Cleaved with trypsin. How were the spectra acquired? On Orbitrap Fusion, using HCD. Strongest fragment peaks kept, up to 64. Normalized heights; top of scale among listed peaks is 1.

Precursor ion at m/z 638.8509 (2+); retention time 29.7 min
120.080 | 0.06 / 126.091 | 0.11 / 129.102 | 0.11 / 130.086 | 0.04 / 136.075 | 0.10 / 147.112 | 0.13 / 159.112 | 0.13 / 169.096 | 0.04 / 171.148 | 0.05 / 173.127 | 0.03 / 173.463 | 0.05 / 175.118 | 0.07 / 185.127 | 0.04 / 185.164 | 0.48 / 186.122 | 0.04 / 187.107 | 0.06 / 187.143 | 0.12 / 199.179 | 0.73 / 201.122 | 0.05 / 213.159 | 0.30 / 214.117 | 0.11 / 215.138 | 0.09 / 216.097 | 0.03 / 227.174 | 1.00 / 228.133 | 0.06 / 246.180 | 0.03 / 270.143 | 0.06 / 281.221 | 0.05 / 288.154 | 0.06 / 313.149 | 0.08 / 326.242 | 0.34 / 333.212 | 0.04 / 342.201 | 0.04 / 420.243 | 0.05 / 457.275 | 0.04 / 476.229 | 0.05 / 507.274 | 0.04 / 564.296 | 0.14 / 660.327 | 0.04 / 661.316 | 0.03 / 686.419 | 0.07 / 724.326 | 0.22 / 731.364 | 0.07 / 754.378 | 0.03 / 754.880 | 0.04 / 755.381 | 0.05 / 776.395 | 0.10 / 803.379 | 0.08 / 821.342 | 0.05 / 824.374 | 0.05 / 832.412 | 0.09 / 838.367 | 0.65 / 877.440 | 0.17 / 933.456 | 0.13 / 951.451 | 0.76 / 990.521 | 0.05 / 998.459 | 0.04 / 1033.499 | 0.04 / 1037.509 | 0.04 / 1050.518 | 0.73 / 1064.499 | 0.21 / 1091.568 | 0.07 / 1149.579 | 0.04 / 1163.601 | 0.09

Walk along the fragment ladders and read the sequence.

Precursor neutral mass is 1275.687 Da (m/z 638.8509, charge state 2+).

The y ladder begins at 19.018 (water plus a proton) and is read from the C-terminus:
y1 147.112: +128.094 = K
y2 246.180: +99.068 = V
y3 333.212: +87.032 = S
y4 420.243: +87.031 = S
y5 507.274: +87.031 = S
y6 564.296: +57.022 = G
y7 724.326: +160.030 = C(+57.02)
y8 838.367: +114.041 = N
y9 951.451: +113.084 = L/I
y10 1050.518: +99.067 = V
y11 1163.601: +113.083 = L/I
From the last y ion up to MH+: 113.09 = L/I

b ladder, starting at 1.007 for a proton, read from the N-terminus:
b2 227.174: +226.167 = perhaps L/I + L/I
b3 326.242: +99.068 = V

With a calculated mass of 1275.686 Da, ILVLNC(cam)GSSSVK is the matched peptide. These steps cannot tell L from I.

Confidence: 99%
Peak labels: 147.11 [y1], 246.18 [y2], 333.21 [y3], 420.24 [y4], 507.27 [y5], 564.30 [y6], 724.33 [y7], 838.37 [y8], 951.45 [y9], 476.23 [y9^2+], 1050.52 [y10], 1163.60 [y11], 227.17 [b2], 326.24 [b3], 129.10 [y1-H2O], 130.09 [y1-NH3], 821.34 [y8-NH3], 1033.50 [y10-NH3], 199.18 [a2], 159.11 [int. SV-CO], 169.10 [int. SV-H2O], 185.16 [int. LV-CO], 187.11 [int. SV], 213.16 [int. LV], 228.13 [int. LN]